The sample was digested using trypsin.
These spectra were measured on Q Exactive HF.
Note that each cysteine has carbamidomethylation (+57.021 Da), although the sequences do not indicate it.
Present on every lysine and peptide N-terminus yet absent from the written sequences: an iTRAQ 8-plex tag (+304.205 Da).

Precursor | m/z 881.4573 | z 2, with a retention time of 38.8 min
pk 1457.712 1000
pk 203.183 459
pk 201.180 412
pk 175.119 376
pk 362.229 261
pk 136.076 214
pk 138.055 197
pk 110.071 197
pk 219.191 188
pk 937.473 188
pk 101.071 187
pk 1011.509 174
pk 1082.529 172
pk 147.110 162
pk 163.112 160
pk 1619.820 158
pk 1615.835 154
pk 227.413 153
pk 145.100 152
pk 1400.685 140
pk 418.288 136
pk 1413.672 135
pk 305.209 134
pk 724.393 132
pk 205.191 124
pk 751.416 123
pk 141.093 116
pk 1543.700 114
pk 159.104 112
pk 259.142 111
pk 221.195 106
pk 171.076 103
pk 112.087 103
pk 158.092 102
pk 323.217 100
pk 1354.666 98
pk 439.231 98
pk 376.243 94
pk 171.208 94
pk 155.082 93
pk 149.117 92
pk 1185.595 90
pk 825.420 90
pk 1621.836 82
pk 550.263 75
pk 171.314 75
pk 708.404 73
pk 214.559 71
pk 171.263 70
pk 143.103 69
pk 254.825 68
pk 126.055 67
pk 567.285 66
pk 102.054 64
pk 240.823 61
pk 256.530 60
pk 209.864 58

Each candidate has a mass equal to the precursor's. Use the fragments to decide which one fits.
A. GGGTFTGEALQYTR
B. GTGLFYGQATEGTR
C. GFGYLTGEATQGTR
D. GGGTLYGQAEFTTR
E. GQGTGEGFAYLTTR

Select A (GGGTFTGEALQYTR). Matching b and y ions: 11 for A, 3 for B, 3 for C, 4 for D and 4 for E.

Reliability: 0.99
Peaks accounted for: y1 175.119, y3 439.231, y4 567.285, y6 751.416, y8 937.473, y10 1185.595, y13 1400.685, b1 362.229, b5 724.393, b8 1011.509, b9 1082.529, y1-NH3 158.092, y2-NH3 259.142, y4-NH3 550.263, immonium Q 101.071, immonium E 102.054, immonium R-NH3 112.087, immonium Y 136.076